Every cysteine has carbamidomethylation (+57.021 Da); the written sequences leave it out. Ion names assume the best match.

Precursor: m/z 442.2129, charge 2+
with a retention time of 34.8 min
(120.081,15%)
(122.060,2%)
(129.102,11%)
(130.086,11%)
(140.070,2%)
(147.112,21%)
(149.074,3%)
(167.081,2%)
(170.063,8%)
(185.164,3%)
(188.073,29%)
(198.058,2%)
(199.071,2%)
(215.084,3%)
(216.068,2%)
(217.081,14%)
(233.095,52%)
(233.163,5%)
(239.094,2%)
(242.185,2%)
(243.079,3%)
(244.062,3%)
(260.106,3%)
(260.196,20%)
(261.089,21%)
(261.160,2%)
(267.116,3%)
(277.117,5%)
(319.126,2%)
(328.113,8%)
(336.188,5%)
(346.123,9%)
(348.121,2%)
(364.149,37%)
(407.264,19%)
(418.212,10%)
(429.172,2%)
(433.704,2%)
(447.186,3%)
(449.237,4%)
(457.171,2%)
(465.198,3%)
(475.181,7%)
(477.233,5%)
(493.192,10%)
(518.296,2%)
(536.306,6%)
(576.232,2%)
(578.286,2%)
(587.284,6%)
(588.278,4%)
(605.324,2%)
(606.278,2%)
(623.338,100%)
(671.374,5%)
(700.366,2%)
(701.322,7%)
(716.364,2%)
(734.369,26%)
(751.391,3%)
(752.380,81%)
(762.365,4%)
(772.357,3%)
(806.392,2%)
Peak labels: y1 at 147.112; y2 at 260.196; y3 at 407.264; y4 at 536.306; y5 at 623.338; y6 at 752.380; b2 at 261.089; b3 at 348.121; y1-H2O at 129.102; y1-NH3 at 130.086; y2-H2O at 242.185; y4-H2O at 518.296; y5-H2O at 605.324; y6-H2O at 734.369; b2-H2O at 243.079; b2-NH3 at 244.062; a2 at 233.095; parent-NH3^2+ at 433.704; internal Q[Deamidated]S-H2O at 199.071; internal Q[Deamidated]S at 217.081; internal FI-CO at 233.163; internal FI at 261.160; internal EF at 277.117; internal Q[Deamidated]SE-H2O at 328.113; internal Q[Deamidated]SE at 346.123; internal SEF at 364.149; internal SEFI at 477.233; internal Q[Deamidated]SEF at 493.192; immonium F at 120.081
Possible identities:
- MQ[Deamidated]SEFIK (99%)
Theoretical neutral mass: 882.4157 Da
Precursor mass error: -5.0 ppm
Source protein: Protein kintoun (DNAAF2, Q9NVR5)
Location: 750-756
Species: Homo sapiens
Neutral mass: 882.411 Da

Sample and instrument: organism=Homo sapiens. The peptides result from digestion with trypsin. Fragmentation | HCD.